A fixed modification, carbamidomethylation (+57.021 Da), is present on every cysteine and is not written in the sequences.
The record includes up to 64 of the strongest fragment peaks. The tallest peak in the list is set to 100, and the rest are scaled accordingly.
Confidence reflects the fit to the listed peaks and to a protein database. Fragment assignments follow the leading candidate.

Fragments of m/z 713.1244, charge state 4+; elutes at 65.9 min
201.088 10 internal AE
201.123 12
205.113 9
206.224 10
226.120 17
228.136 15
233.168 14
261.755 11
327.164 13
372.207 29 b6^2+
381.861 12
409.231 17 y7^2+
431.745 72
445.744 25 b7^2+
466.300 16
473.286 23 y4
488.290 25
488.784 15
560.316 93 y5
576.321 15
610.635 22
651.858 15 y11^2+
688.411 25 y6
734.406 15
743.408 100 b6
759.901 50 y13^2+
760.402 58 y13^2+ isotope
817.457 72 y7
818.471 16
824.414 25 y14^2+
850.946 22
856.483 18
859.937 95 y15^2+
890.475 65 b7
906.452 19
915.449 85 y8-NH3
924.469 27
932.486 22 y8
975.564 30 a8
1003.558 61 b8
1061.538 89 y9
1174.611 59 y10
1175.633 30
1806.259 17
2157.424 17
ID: RKELTDFLQAETDKLEDEKSGLQR
Assignment confidence: 0.99
Also possible: n/a
Formula: C121H201N35O44
Error: +4.1 ppm
Share of listed intensity explained: 70%
Backbone bonds with an ion: 14 of 23
Source protein: Fos-related antigen 1 (FOSL1, P15407)
Position in protein: 126-149
Observed mass: 2848.468 Da
Order taken from the database: R1-D6, T12-D13, G21-R24

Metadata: Species: Homo sapiens. Recorded for this sample: material: cultured colon cancer cells; method: Q Exactive LC-MS/MS. Enzyme used for proteolysis: trypsin. Fragmentation: HCD.